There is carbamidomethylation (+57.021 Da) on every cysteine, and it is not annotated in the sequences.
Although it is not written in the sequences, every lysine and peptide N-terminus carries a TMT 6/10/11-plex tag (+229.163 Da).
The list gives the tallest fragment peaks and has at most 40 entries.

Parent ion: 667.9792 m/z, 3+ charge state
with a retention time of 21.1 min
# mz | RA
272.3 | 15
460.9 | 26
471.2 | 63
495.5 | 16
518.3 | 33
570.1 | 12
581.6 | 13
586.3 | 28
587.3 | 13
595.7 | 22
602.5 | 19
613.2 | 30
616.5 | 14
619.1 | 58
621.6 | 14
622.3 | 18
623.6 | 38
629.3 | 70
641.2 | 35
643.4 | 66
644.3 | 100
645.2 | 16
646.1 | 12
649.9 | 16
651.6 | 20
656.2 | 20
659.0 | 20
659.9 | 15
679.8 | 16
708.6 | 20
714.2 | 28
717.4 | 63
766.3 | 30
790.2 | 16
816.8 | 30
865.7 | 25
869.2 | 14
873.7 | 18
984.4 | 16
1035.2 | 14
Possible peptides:
1. VSVEPQDS[Phospho]HQDAQPR (near certain)
Elemental formula: C77[13C]4H130N24[15N]O32P
Matched intensity: 51%
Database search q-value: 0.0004
Protein: Solute carrier organic anion transporter family member 2B1 (Slco2b1, Q8BXB6)
Organism: Mus musculus
Order not shown by the fragments: V1-E4, P5-Q6, S8-H9, A12-R15
Peak identities: b4 = 644.3, y4 = 471.2, b11-98^2 = 717.4, y9-98^2 = 518.3, b11^2 = 766.3, b13-98^2 = 816.8, y6 = 714.2, y5 = 586.3, y8-98^2 = 460.9, b13^2 or b14-98^2 = 865.7, b9-98^2 = 595.7, b10^2 = 708.6, y10-18^2 = 622.3, b4 M+1 = 645.2, y11^2 = 679.8, b7 = 984.4, b6 = 869.2, y5 M+1 = 587.3

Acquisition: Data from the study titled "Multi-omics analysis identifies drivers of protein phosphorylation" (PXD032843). Sample from Mus musculus. Experimental condition: strain: Collaborative Cross strains (mixed in multiplex); material: liver; treatment: fasted 6 hours; extract: Fe-NTA phosphopeptide enrichment; multiplexed samples: male and female mice of 58 Collaborative Cross strains plus pooled reference. Digest: trypsin. Frag. method: CID. Low-resolution MS/MS; allow 0.5 m/z on fragment masses.